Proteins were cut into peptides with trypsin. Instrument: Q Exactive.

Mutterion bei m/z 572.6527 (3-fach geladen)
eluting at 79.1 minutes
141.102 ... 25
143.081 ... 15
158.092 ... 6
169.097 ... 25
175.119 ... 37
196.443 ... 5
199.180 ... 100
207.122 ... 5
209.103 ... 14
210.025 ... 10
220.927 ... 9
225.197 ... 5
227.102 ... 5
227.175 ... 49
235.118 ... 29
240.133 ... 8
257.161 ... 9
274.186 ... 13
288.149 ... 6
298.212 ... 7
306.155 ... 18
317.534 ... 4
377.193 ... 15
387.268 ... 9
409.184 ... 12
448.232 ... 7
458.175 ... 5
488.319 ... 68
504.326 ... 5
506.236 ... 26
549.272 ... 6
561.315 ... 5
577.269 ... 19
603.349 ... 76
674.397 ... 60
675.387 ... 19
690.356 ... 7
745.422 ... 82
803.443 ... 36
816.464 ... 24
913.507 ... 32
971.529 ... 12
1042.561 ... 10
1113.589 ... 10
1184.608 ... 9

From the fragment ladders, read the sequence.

Charge 3+ and m/z 572.6527 put the neutral mass of the precursor at 1714.936 Da.

y-ion ladder, read starting at the C-terminus, from H2O plus a proton (19.018):
y1 175.119: +156.101 = R
y2 274.186: +99.067 = V
y3 387.268: +113.082 = L/I
y4 488.319: +101.051 = T
y5 603.349: +115.030 = D
y7 745.422: +142.073 = a gap consistent with A + A
y8 816.464: +71.042 = A
y9 913.507: +97.043 = P
y 1184.608: +271.101 = a gap of unknown composition
Intact peptide (MH+) less the final y ion: 531.34 = a gap of unknown composition

b ions read from the N-terminal end; the starting point is a proton (1.007):
b2 227.175: +226.168 = a gap consistent with L/I + L/I
b3 298.212: +71.037 = A
b 674.397: +376.185 = a gap of unknown composition
b 803.443: +129.046 = E
b 971.529: +168.086 = a gap that may be A + P (this step gives no order)
b 1042.561: +71.032 = A
b 1113.589: +71.028 = A

From b 298.212, y 1184.608 and the neutral mass: 234.13 = a gap that may be H + P (this step gives no order)
From b 674.397, y 1184.608 and the neutral mass: 142.05 = a gap of unknown composition

Reading, N- to C-terminus: [226.168 Da]A[234.13 Da][142.05 Da]EPAAADTLVR (unresolved stretches are given as masses). L is written for L/I.

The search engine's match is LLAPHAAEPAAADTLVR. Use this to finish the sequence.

LL weighs 226.168, for the gap of 226.168.
PH weighs 234.112, for the gap of 234.13.
AA weighs 142.074, for the gap of 142.05.
The peptide's calculated mass is 1714.937 Da.

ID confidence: secure, 99%
Peak assignments: int(AP-CO) (141.102) | int(AA) (143.081) | y1-NH3 (158.092) | int(AP) (169.097) | y1 (175.119) | a2 (199.180) | int(PH-CO) (207.122) | int(HA) (209.103) | int(EP) (227.102) | b2 (227.175) | int(PH) (235.118) | int(PAA) (240.133) | y2-NH3 (257.161) | y2 (274.186) | b3 (298.212) | int(APH) (306.155) | int(APHA) (377.193) | y3 (387.268) | int(HAAE) (409.184) | y4 (488.319) | int(PHAAE) (506.236) | y5 (603.349) | b7 (674.397) | y7 (745.422) | b8 (803.443) | y8 (816.464) | y9 (913.507) | b10 (971.529) | b11 (1042.561) | b12 (1113.589) | y12 (1184.608)